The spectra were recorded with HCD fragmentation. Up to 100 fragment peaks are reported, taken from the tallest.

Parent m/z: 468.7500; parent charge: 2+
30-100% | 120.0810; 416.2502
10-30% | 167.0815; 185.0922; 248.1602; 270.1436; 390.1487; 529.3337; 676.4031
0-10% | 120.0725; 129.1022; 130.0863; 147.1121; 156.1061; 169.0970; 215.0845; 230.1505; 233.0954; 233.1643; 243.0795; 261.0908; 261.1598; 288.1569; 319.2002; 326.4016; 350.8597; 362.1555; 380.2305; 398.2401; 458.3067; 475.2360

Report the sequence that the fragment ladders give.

The precursor appears at m/z 468.7500 with charge 2+; its neutral mass is 935.485 Da.

For the y series, read from the C-terminus and start from water plus a proton (19.018):
y1 147.1121: +128.0943 = K
y2 248.1602: +101.0481 = T
y3 319.2002: +71.0400 = A
y4 416.2502: +97.0500 = P
y5 529.3337: +113.0835 = L/I
y6 676.4031: +147.0694 = F
From the last y ion up to MH+: 260.09 = maybe E + M; order not shown

Partial sequence: <260.09>FLPATK. L = Leu or Ile.

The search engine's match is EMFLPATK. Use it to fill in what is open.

- EM: calculated 260.083, observed 260.09
Peptide mass: 935.479 Da (calculated).

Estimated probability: 90%
Fragment assignments: 147.1121 is y1+; 248.1602 is y2+; 319.2002 is y3+; 416.2502 is y4+; 529.3337 is y5+; 676.4031 is y6+; 261.0908 is b2+; 129.1022 is y1-H2O+; 130.0863 is y1-NH3+; 230.1505 is y2-H2O+; 398.2401 is y4-H2O+; 243.0795 is b2-H2O+; 390.1487 is b3-H2O+; 233.0954 is a2+; 169.0970 is int PA; 233.1643 is int FL-CO; 261.1598 is int FL; 270.1436 is int PAT; 120.0810 is F immonium